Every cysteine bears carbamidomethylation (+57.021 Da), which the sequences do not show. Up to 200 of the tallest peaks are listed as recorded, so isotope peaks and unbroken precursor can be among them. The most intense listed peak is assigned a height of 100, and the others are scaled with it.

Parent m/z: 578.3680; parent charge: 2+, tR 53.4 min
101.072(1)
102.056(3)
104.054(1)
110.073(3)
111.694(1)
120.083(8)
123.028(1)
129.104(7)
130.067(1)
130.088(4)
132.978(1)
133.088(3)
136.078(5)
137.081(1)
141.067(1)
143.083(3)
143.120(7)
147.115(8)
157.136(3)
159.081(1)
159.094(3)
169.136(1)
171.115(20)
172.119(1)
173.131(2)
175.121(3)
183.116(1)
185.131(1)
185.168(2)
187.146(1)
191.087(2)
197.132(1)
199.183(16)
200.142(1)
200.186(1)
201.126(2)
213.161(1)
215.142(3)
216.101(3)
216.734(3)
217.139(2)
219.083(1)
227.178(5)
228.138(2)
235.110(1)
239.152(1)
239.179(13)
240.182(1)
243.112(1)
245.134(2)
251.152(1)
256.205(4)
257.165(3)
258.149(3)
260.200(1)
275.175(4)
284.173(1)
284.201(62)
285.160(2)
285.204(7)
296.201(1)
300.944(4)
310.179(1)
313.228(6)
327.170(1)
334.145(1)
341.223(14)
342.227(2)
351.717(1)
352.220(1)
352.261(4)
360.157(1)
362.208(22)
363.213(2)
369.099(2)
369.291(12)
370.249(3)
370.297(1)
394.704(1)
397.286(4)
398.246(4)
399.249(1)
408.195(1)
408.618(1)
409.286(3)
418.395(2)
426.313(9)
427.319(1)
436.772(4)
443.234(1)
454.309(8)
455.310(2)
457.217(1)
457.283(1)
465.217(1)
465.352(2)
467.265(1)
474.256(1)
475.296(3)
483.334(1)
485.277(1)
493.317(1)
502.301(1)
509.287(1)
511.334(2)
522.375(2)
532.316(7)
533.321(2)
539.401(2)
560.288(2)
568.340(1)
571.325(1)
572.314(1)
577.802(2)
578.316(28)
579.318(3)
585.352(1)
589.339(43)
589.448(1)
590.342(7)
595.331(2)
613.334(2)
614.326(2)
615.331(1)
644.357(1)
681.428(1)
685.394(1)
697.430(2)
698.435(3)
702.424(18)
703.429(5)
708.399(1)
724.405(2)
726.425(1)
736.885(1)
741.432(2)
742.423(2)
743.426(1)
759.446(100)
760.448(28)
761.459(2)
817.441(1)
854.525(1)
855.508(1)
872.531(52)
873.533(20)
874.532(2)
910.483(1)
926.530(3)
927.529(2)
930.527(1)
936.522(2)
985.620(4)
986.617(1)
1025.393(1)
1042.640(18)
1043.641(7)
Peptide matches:
  IGIIGLGGISQK, 99%
Modified residues: none
Chemical formula: C52H94N14O15
Calculated mass: 1154.7023 Da
Intensity explained: 73%
Bonds covered: 11 of 11
Taxon: Carnobacterium maltaromaticum
Order taken from the database: none
Annotated peaks: imm. Q = 101.072 | y1-H2O = 129.104 | y1-NH3 = 130.088 | a2 = 143.120 | y1 = 147.115 | b2 = 171.115 | b2 M+1 = 172.119 | int IS-CO = 173.131 | int IS-H2O = 183.116 | int II-CO = 199.183 | int II-CO M+1 = 200.186 | int IS = 201.126 | int SQ = 216.101 | int II = 227.178 | int GLG = 228.138 | a3 = 256.205 | y2-H2O = 257.165 | y2-NH3 = 258.149 | y2 = 275.175 | b3 = 284.201 | int GLGG = 285.160 | b3 M+1 = 285.204 | int GIIG = 341.223 | int GIIG M+1 = 342.227 | y7²⁺ = 351.717 | y3 = 362.208 | y3 M+1 = 363.213 | a4 = 369.291 | a4 M+1 = 370.297 | b4 = 397.286 | a5 = 426.313 | a5 M+1 = 427.319 | y9²⁺ = 436.772 | b5 = 454.309 | b5 M+1 = 455.310 | y4-H2O = 457.283 | y4 = 475.296 | y10²⁺ = 493.317 | y5 = 532.316 | y5 M+1 = 533.321 | y6-H2O = 571.325 | y6-NH3 = 572.314 | y6 = 589.339 | y6 M+1 = 590.342 | y7-NH3 = 685.394 | y7 = 702.424 | y7 M+1 = 703.429 | y8-H2O = 741.432 | y8-NH3 = 742.423 | y8-NH3 M+1 = 743.426 | y8 = 759.446 | y8 M+1 = 760.448 | y9-H2O = 854.525 | y9-NH3 = 855.508 | y9 = 872.531 | y9 M+1 = 873.533 | y9 M+2 = 874.532 | y10 = 985.620 | y10 M+1 = 986.617 | y11 = 1042.640 | y11 M+1 = 1043.641

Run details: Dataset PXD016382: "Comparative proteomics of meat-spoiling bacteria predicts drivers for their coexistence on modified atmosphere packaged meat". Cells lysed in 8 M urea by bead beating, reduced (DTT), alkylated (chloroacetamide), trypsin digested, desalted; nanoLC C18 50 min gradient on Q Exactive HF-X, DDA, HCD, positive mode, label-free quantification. Conditions of this sample: material: bacterial cells; medium: meat simulation medium; time: exponential growth phase. Digestion protease: trypsin. Which instrument and fragmentation? Q Exactive HF-X and HCD.